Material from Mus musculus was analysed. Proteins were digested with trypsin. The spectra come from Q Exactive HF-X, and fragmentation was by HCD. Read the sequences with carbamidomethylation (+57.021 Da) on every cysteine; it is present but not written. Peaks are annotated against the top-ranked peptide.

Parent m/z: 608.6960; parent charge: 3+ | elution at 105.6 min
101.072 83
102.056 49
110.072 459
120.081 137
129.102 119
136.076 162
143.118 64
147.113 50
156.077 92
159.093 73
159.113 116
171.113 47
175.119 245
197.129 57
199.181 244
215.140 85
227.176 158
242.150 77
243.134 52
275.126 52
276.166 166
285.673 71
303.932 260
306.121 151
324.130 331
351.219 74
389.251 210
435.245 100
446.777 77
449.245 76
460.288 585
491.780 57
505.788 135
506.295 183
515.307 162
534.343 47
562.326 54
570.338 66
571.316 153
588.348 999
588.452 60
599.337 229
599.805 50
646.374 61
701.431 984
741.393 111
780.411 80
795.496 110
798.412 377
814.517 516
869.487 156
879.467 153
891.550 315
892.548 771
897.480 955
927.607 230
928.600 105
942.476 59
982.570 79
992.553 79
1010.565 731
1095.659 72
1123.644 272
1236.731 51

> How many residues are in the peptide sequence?
It has 16 residues.

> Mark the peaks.
y1	175.119
y2	276.166
y3	389.251
y4	460.288
y5	588.348
y6	701.431
y6²⁺	351.219
y7	814.517
y8	927.607
b2	243.134
b6	741.393
b7	798.412
b8	897.480
b8²⁺	449.245
b9	1010.565
b9²⁺	505.788
b10	1123.644
b10²⁺	562.326
b11	1236.731
y5-H2O	570.338
y5-NH3	571.316
y5-H2O²⁺	285.673
b8-H2O	879.467
b9-H2O	992.553
a1	102.056
a2	215.140
a8	869.487
a9	982.570
a10	1095.659
internal II-CO	199.181
internal II	227.176
internal LQ	242.150
immonium Q	101.072

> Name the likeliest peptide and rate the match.
EIIRNDGVLLLQALTR 0.99

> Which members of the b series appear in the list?
b2, b6, b7, b8, b9, b10 and b11.

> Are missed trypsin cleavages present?
Yes: after R4 (1 in all).

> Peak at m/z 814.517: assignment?
That's y7 at m/z 814.517, in other words the last 7 residues (LLQALTR), charge 1+.